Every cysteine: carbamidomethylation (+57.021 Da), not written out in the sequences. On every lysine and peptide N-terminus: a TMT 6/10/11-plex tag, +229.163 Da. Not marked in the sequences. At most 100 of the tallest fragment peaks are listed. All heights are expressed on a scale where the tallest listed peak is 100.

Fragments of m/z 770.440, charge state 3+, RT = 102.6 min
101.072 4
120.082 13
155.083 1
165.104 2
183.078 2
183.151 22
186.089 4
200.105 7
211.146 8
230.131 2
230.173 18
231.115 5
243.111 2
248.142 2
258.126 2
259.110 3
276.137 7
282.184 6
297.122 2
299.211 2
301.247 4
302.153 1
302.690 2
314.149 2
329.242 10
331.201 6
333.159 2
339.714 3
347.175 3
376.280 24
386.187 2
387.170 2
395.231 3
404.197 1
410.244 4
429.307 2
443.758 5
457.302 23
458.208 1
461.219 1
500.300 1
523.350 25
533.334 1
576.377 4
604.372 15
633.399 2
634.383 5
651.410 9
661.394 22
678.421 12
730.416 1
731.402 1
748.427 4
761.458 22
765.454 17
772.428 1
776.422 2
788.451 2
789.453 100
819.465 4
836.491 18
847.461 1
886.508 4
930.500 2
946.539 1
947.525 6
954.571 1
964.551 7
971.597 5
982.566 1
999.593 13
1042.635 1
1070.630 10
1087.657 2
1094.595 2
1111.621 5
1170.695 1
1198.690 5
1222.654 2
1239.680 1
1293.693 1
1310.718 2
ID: VQFGQPIAQFQANQFK (near certain)
Matched intensity: 87%
What each peak is: 101.072: Imm-Q, 120.082: Imm-F, 183.151: int PI-CO, 186.089: int GQ, 200.105: int AQ, 211.146: int PI, 230.173: whole tag, 243.111: int NQ, 248.142: int QF-CO, 276.137: int QF, 282.184: int PIA, 301.247: a1, 314.149: int QAN, 329.242: b1, 333.159: int QFG, 347.175: int AQF, 376.280: y1, 404.197: int QFQ, 410.244: int QPIA, 429.307: a2, 457.302: b2, 461.219: int QFGQ, 523.350: y2, 576.377: a3, 604.372: b3, 633.399: y3-H2O, 634.383: y3-NH3, 651.410: y3, 661.394: b4, 748.427: y4-NH3, 761.458: a5, 765.454: y4, 772.428: b5-NH3, 789.453: b5, 819.465: y5-NH3, 836.491: y5, 886.508: b6, 947.525: y6-NH3, 964.551: y6, 971.597: a7, 982.566: b7-NH3, 999.593: b7, 1042.635: a8, 1070.630: b8, 1094.595: y7-NH3, 1111.621: y7, 1170.695: a9, 1198.690: b9, 1222.654: y8-NH3, 1239.680: y8, 1293.693: y9-NH3, 1310.718: y9

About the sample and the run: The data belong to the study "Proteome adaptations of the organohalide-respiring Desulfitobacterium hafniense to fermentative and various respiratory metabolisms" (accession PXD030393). The sample was prepared from Desulfitobacterium hafniense DCB-2. The sample: strain: DCB-2; material: cells; extract: OFF-Gel peptide fraction; fraction: 12. Protease: trypsin. The instrument in this experiment was Orbitrap Fusion Lumos; ions were fragmented by HCD.